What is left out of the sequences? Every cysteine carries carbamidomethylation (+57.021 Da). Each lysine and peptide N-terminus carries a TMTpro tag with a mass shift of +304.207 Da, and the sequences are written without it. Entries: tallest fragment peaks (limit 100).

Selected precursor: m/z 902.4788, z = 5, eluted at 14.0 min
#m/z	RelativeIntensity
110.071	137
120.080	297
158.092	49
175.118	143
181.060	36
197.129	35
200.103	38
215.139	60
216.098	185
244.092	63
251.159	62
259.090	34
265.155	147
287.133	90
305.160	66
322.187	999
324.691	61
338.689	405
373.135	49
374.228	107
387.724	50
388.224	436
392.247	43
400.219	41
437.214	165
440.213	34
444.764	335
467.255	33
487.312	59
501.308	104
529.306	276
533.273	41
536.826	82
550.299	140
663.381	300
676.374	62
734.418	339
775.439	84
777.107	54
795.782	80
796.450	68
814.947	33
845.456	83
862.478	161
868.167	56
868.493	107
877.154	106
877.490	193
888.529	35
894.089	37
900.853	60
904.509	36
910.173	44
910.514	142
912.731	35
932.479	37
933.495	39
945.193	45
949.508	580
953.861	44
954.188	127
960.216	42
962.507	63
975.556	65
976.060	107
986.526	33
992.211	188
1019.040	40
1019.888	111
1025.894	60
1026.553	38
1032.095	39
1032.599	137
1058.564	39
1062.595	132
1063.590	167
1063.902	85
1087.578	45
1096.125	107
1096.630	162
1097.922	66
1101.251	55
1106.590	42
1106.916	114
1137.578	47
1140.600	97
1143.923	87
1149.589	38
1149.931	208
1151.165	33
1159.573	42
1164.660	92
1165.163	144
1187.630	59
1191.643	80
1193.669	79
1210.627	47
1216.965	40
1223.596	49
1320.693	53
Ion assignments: 175.118 = y(1)+ +R; 322.187 = y(2)+ +F; 437.214 = y(3)+ +D; 550.299 = y(4)+ +L; 663.381 = y(5)+ +I; 734.418 = y(6)+ +A; 862.478 = y(7)+ +Q; 949.508 = y(8)+ +S; 1062.595 = y(9)+ +I; 1191.643 = y(10)+ +E; 1320.693 = y(11)+ +E; 1159.573 = y(20)++; 1223.596 = y(21)++ +Q; 392.247 = b(1)+ +S; 529.306 = b(2)+ +H; 265.155 = b(2)++; 676.374 = b(3)+ +F; 338.689 = b(3)++; 775.439 = b(4)+ +V; 388.224 = b(4)++; 888.529 = b(5)+ +L; 444.764 = b(5)++; 501.308 = b(6)++ +I; 536.826 = b(7)++ +A; 877.490 = b(13)++; 975.556 = b(15)++ +PV; 1032.095 = b(16)++ +I; 1096.125 = b(17)++ +Q; 1164.660 = b(18)++ +H; 795.782 = b(19)+++ +G; 877.154 = b(21)+++ +PF; 910.173 = b(22)+++ +V; 953.861 = b(23)+++ +M; 1106.590 = b(27)+++; 1149.589 = b(28)+++ +E; 158.092 = y(1)-NH3+; 305.160 = y(2)-NH3+; 533.273 = y(4)-NH3+; 845.456 = y(7)-NH3+; 932.479 = y(8)-NH3+; 868.493 = b(13)-H2O++; 197.129 = internal-PV; 200.103 = internal-QA; 216.098 = internal-NT; 244.092 = internal-NE; 259.090 = internal-EE; 287.133 = internal-SQA; 373.135 = internal-NEE; 400.219 = internal-ISQA; 110.071 = imm. H; 120.080 = imm. F; 954.188 = b(23)+++ isotope; 976.060 = b(15)++ isotope; 1063.590 = y(9)+ isotope; 1096.630 = b(17)++ isotope; 1106.916 = b(27)+++ isotope; 1165.163 = b(18)++ isotope
Ranked matches:
1) SHFVLIAGEPLREPVIQHGPFVMNTNEEISQAILDFR, probability 0.99
Modified residues: only the fixed ones
Formula: C198[13C]7H320N52[15N]2O58S
Precursor mass error: -1.6 ppm
Share of listed intensity explained: 75%
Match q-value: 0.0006
Source protein: Pirin (PIR, O00625)
Position in protein: 236-272
Neutral mass: 4507.358 Da
Stretches of unproven order: G8-E13, P14-V15, P20-F21, N24-N26

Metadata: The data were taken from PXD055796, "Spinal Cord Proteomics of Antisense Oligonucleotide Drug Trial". Sample origin: Homo sapiens. Recorded for this sample: run type: fraction series; material: spinal cord tissue; extract: high-pH reversed-phase peptide fraction; fraction: 06. Protein digestion was performed with trypsin. The mass spectrometer used was Orbitrap Astral, with HCD as the fragmentation method.